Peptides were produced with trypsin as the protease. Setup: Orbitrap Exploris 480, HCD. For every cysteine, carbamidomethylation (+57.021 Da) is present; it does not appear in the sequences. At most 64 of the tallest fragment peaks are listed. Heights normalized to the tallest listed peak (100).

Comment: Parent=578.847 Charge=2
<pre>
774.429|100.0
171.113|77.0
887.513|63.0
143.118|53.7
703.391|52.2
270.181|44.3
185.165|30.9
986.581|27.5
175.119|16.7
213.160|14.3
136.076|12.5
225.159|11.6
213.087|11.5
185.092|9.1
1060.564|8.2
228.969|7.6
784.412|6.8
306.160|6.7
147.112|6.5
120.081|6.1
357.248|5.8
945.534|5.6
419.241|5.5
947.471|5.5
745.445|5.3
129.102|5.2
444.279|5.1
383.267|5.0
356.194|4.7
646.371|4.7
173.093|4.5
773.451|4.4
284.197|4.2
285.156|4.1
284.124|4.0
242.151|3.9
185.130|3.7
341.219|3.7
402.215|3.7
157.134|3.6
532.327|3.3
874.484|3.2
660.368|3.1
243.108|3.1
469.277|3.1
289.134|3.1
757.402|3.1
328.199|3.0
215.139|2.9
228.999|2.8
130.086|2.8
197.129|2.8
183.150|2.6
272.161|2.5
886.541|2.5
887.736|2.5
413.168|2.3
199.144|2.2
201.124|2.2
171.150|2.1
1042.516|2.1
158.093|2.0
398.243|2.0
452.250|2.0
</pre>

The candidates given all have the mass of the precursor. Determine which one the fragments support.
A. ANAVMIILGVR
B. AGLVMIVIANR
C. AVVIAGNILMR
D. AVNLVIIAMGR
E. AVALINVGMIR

(C)

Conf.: 99%
Identified fragments:
175.119: y1
306.160: y2
419.241: y3
532.327: y4
646.371: y5
703.391: y6
774.429: y7
887.513: y8
986.581: y9
171.113: b2
270.181: b3
383.267: b4
158.093: y1-NH3
289.134: y2-NH3
402.215: y3-NH3
757.402: y7-NH3
143.118: a2
157.134: int IA-CO
171.150: int VV-CO
185.130: int IA
185.165: int VI-CO
199.144: int VV
213.160: int VI
242.151: int IAG
243.108: int AGN
284.197: int VIA
285.156: int GNI
341.219: int NIL
356.194: int IAGN